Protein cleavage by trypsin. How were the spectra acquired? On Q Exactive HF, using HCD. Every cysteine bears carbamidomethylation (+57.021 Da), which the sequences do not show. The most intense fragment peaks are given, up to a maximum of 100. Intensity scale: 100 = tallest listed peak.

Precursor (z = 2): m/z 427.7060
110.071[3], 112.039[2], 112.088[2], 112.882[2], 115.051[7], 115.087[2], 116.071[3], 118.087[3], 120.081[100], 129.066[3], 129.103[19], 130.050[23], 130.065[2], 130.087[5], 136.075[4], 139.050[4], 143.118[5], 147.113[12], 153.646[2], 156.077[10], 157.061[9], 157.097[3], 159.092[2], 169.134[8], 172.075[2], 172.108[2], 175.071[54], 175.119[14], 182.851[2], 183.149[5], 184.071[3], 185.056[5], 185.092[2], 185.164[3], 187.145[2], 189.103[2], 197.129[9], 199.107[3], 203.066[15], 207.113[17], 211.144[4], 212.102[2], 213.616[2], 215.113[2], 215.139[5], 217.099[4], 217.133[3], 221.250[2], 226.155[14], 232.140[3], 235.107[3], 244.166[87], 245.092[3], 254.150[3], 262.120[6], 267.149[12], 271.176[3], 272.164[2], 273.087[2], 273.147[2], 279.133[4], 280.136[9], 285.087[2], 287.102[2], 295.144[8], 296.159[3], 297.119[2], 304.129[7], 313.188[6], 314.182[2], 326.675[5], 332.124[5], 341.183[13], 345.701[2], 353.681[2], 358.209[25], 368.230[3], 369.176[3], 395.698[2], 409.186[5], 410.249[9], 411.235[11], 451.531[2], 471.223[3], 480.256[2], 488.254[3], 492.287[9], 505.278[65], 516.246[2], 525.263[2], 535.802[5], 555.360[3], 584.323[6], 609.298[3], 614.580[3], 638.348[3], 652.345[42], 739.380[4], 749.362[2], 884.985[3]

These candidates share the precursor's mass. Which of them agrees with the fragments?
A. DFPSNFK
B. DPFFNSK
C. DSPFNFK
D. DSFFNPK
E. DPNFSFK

Candidate D.

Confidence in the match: firm, 99%
Ion assignments: y1 = 147.113; y2 = 244.166; y3 = 358.209; y4 = 505.278; y5 = 652.345; y5(2+) = 326.675; y6 = 739.380; b2 = 203.066; y1-H2O = 129.103; y1-NH3 = 130.087; y2-H2O = 226.155; y3-NH3 = 341.183; y4-NH3 = 488.254; b2-H2O = 185.056; b3-H2O = 332.124; a2 = 175.071; int. SF-CO = 207.113; int. NP = 212.102; int. SF-H2O = 217.099; int. SF = 235.107; int. FN = 262.120; int. FF-CO = 267.149; int. FF = 295.144; int. FFN = 409.186; Imm-F = 120.081